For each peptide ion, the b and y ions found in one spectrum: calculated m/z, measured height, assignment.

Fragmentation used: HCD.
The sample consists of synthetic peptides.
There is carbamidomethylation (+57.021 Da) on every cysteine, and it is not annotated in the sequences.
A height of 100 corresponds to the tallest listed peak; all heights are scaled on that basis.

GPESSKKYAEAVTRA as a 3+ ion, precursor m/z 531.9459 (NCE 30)
155.0815 = 53 = b2
284.1241 = 29 = b3
347.2037 = 24 = y3
371.1561 = 12 = b4
439.2243 = 12 = b8^2
446.2722 = 35 = y4
474.7429 = 29 = b9^2
504.7773 = 12 = y9^2
517.3093 = 71 = y5
539.2642 = 18 = b10^2
568.8248 = 18 = y10^2
574.7828 = 12 = b11^2
612.3408 = 29 = y11^2
646.3519 = 53 = y6
655.8568 = 100 = y12^2
714.3781 = 12 = b7
717.3890 = 41 = y7
720.3781 = 88 = y13^2
880.4523 = 24 = y8
1008.5472 = 6 = y9

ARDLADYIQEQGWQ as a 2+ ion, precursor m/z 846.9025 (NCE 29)
147.0764 = 100 = y1
333.1557 = 18 = y2
390.1772 = 9 = y3
518.2358 = 13 = y4
527.2936 = 9 = b5
642.3206 = 32 = b6
647.2784 = 9 = y5
680.8282 = 8 = b12^2
773.8679 = 14 = b13^2
775.3369 = 6 = y6
805.3839 = 24 = b7
918.4680 = 38 = b8
1046.5265 = 32 = b9
1175.5691 = 28 = b10
1303.6277 = 32 = b11
1360.6492 = 44 = b12

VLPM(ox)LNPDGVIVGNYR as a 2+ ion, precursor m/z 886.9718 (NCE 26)
509.2467 = 5 = y4
545.2880 = 1 = y10^2
570.3320 = 2 = b5
608.3151 = 4 = y5
684.3749 = 2 = b6
721.3992 = 4 = y6
780.8956 = 100 = y14^2
837.4376 = 3 = y15^2
877.4890 = 5 = y8
992.5160 = 2 = y9
1052.5444 = 2 = b10
1089.5687 = 35 = y10
1203.6117 = 11 = y11
1316.6957 = 9 = y12
1560.7839 = 4 = y14